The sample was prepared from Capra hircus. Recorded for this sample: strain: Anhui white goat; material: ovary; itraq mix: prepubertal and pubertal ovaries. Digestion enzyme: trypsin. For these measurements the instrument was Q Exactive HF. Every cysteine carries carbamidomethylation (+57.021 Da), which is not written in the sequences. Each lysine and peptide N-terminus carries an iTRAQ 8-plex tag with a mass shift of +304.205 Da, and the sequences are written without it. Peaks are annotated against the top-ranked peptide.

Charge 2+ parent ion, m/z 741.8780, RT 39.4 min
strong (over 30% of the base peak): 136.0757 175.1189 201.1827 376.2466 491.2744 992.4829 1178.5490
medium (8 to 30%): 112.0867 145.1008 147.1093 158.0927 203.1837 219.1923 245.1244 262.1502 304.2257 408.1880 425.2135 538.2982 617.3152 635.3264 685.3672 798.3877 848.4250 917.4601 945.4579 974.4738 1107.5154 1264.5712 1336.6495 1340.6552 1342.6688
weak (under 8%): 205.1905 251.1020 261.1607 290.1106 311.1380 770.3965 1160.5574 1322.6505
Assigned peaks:
175.1189,y1
262.1502,y2
425.2135,y3
538.2982,y4
685.3672,y5
848.4250,y6
992.4829,y8
1107.5154,y9
376.2466,b1
491.2744,b2
635.3264,b4
798.3877,b5
945.4579,b6
158.0927,y1-NH3
245.1244,y2-NH3
408.1880,y3-NH3
917.4601,y7-H2O
974.4738,y8-H2O
617.3152,b4-H2O
770.3965,a5
251.1020,internal SY
261.1607,internal FL
311.1380,internal YF
112.0867,imm R-NH3
136.0757,imm Y
Best match: ADGSYFLYSR (very high, 99%)
PTMs: only the fixed ones; Formula: C61[13C]7H99N16[15N]O20; Calculated mass: 1481.7457 Da; Mass error: -2.9 ppm; Bond coverage: 8 of 9; Order taken from the database: G3-S4